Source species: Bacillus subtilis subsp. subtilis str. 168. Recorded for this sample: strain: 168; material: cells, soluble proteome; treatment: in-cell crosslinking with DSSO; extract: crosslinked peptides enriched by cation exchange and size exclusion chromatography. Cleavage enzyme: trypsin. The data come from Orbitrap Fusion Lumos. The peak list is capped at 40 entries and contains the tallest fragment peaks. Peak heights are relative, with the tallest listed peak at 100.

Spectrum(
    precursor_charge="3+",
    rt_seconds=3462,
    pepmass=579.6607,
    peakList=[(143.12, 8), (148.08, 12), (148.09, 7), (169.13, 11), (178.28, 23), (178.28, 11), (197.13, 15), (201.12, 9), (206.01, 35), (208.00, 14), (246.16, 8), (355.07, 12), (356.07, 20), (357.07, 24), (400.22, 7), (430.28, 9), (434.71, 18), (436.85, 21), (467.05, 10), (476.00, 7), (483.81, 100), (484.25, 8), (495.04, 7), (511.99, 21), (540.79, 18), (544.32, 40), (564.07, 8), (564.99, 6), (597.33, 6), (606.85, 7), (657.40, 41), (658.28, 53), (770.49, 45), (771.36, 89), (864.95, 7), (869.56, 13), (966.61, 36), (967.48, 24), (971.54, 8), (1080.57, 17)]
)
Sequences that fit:
1. ARDGEEIPVLINAIAR, probability 99%
Formula: C75H129N23O24; Theoretical neutral mass: 1735.9581 Da; Precursor mass error: +1.3 ppm; Matched intensity: 66%; Backbone bonds with an ion: 8 of 15; Species: Bacillus subtilis; Residues the ladder does not order: A1-E6, A13-I14, A15-R16
Peak labels: 483.81 -> y9²⁺, 771.36 -> b7, 658.28 -> b6, 770.49 -> y7, 657.40 -> y6, 544.32 -> y5, 966.61 -> y9, 967.48 -> b9, 434.71 -> b8²⁺, 540.79 -> b10²⁺, 1080.57 -> b10, 197.13 -> internal-PV, 869.56 -> y8, 169.13 -> internal-PV-CO, 430.28 -> y4, 484.25 -> b9²⁺, 246.16 -> y2, 597.33 -> b11²⁺